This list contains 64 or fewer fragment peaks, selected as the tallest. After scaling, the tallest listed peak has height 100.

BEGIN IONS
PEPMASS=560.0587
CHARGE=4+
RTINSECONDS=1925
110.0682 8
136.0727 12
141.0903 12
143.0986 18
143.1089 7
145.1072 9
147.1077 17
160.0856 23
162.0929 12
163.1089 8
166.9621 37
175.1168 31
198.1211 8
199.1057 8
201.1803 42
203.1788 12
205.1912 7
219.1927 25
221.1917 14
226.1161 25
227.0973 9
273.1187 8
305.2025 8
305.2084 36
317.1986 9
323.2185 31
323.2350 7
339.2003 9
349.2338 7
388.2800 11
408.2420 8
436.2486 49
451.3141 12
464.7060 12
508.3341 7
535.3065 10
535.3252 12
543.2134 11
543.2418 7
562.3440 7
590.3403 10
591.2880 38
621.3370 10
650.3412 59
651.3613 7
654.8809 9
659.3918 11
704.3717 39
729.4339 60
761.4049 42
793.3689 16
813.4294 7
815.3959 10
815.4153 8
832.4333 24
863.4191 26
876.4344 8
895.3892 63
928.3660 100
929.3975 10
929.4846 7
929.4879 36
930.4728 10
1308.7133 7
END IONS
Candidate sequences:
- (+304.21)-MVDPEK(+304.21)PQLGMIDR: confident
PTMs: an iTRAQ 8-plex tag on the N-terminus and an iTRAQ 8-plex tag on K6; Explained intensity: 31%; Cleavages seen: 9 of 13; Protein match: Poly [ADP-ribose] polymerase 1 (Parp1, P11103); Position in protein: 143-156; Order not shown by the fragments: P4-E5, G10-D13
Interpreted peaks: y1 at 175.12; y2-NH3 at 273.12; cleaved tag at 305.21; int(PQL) at 339.20; b1 at 436.25; b2 at 535.33; y5 at 591.29; b3 at 650.34; b6(2+) at 654.88; y6 at 704.37; y7-NH3 at 815.42; y7 at 832.43; b5 at 876.43; y8 at 929.49; b6 at 1308.71

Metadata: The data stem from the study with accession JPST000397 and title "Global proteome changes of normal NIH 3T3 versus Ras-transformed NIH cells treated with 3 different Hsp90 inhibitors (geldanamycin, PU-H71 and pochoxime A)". Derived from Mus musculus. The sample: material: cultured fibroblast cells; time: 24 h treatment; medium: DMEM with 10% fetal bovine serum; mixed in run: normal NIH-3T3 and Ras-transformed NIH-3T3 cells treated with vehicle (DMSO), geldanamycin, PU-H71 or pochoxime A. Proteolysis was carried out with trypsin. The instrument used was TripleTOF 5600.